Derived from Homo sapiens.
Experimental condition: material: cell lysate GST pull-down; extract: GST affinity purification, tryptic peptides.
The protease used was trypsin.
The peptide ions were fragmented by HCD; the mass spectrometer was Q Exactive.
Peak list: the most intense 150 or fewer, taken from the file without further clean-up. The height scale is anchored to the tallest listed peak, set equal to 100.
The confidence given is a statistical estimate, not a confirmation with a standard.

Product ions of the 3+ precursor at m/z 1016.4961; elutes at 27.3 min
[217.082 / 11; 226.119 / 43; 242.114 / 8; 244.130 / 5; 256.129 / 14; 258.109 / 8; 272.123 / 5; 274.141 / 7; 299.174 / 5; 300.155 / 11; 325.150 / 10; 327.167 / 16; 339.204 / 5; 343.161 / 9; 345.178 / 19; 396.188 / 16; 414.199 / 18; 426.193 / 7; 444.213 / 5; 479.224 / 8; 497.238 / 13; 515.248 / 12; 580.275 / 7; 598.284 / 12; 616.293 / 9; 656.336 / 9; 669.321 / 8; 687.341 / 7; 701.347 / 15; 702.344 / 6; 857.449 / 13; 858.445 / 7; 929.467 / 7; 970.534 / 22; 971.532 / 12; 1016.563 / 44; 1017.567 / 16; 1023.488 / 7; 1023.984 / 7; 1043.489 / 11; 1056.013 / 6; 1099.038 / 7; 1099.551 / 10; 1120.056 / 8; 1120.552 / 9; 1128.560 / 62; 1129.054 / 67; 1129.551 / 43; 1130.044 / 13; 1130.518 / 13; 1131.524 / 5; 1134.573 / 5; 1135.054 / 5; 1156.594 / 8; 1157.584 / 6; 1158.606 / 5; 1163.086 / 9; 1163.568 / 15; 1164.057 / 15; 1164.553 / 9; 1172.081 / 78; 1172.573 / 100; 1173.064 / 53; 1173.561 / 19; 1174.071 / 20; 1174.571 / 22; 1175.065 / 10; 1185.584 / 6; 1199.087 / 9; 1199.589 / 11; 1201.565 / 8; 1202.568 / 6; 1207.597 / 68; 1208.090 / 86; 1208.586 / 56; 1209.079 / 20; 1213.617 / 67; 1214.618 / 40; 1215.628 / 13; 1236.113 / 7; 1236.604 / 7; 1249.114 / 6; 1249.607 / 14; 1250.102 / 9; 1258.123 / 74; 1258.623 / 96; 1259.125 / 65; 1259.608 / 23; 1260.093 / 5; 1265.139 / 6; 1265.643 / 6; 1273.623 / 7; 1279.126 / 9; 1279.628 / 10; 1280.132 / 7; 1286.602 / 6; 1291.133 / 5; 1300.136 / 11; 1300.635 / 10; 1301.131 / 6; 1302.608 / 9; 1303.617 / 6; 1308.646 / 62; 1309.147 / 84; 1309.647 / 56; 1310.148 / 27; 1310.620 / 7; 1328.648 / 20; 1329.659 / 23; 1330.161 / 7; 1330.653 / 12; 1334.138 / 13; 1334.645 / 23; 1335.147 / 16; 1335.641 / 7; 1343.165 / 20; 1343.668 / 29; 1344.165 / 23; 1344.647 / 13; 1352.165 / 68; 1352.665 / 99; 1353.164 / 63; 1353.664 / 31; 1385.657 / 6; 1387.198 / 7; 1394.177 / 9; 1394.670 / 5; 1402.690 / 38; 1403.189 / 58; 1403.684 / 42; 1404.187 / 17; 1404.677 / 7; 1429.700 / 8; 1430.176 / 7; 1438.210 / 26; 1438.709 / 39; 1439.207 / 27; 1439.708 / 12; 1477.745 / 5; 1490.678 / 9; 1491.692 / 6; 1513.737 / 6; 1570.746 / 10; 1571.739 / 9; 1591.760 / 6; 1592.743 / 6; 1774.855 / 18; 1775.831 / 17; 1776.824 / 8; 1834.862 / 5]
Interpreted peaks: 701.35 [y7], 857.45 [y8], 970.53 [y9], 1156.59 [y11], 1213.62 [y12], 1328.65 [y13], 1513.74 [y15], 1570.75 [y16], 1774.86 [y18], 1023.49 [y20^2+], 1128.56 [y22^2+], 1172.08 [y23^2+], 1207.60 [y24^2+], 1258.12 [y25^2+], 1308.65 [y26^2+], 1352.17 [y27^2+], 1402.69 [y28^2+], 1438.21 [y29^2+], 244.13 [b3], 345.18 [b4], 1158.61 [b12], 1273.62 [b13], 1477.75 [b15], 1591.76 [b17], 1834.86 [b19], 1279.13 [b26^2+], 1343.17 [b27^2+], 258.11 [y3-18], 1310.62 [y13-18], 1120.06 [y22-17^2+], 1163.09 [y23-18^2+], 1163.57 [y23-17^2+], 1199.09 [y24-17^2+], 1249.11 [y25-18^2+], 1249.61 [y25-17^2+], 1300.14 [y26-17^2+], 1394.18 [y28-17^2+], 1429.70 [y29-17^2+], 226.12 [b3-18], 327.17 [b4-18], 414.20 [b5-18], 515.25 [b6-18], 616.29 [b7-18], 687.34 [b8-18], 1334.14 [b27-18^2+], 1334.65 [b27-17^2+], 217.08 [int. SE], 256.13 [int. ASP], 274.14 [int. TAT], 300.16 [int. GEL], 339.20 [int. PLQ], 702.34 [y7 M+1], 858.45 [y8 M+1], 971.53 [y9 M+1], 1023.98 [y20^2+ M+1], 1120.55 [y22-17^2+ M+1], 1129.05 [y22^2+ M+1], 1129.55 [y22^2+ M+2], 1130.04 [y22^2+ M+3], 1172.57 [y23^2+ M+1], 1199.59 [y24-17^2+ M+1], 1208.09 [y24^2+ M+1], 1208.59 [y24^2+ M+2], 1209.08 [y24^2+ M+3], 1214.62 [y12 M+1], 1215.63 [y12 M+2], 1250.10 [y25-17^2+ M+1], 1258.62 [y25^2+ M+1], 1259.13 [y25^2+ M+2], 1279.63 [b26^2+ M+1], 1280.13 [b26^2+ M+2], 1300.64 [y26-17^2+ M+1], 1301.13 [y26-17^2+ M+2], 1309.15 [y26^2+ M+1], 1309.65 [y26^2+ M+2], 1310.15 [y26^2+ M+3], 1329.66 [y13 M+1], 1330.65 [y13 M+2], 1335.15 [b27-17^2+ M+1], 1335.64 [b27-17^2+ M+2], 1343.67 [b27^2+ M+1], 1344.17 [b27^2+ M+2], 1352.67 [y27^2+ M+1], 1353.16 [y27^2+ M+2], 1353.66 [y27^2+ M+3], 1394.67 [y28-17^2+ M+1], 1403.19 [y28^2+ M+1], 1403.68 [y28^2+ M+2], 1404.19 [y28^2+ M+3], 1438.71 [y29^2+ M+1], 1439.21 [y29^2+ M+2], 1439.71 [y29^2+ M+3], 1571.74 [y16 M+1]
What it could be:
#1 ATATSTTASPLRDGFGGQDGGELRPLQSEGA 0.99
Modifications: none
Mass error: +2.4 ppm
Matched intensity: 80%
Bond coverage: 22 of 30
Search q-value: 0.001
Protein: Prolyl hydroxylase EGLN2 (EGLN2, Q96KS0)
Protein positions: 66-96
Neutral mass: 3046.466 Da
Specificity: one end was not made by the enzyme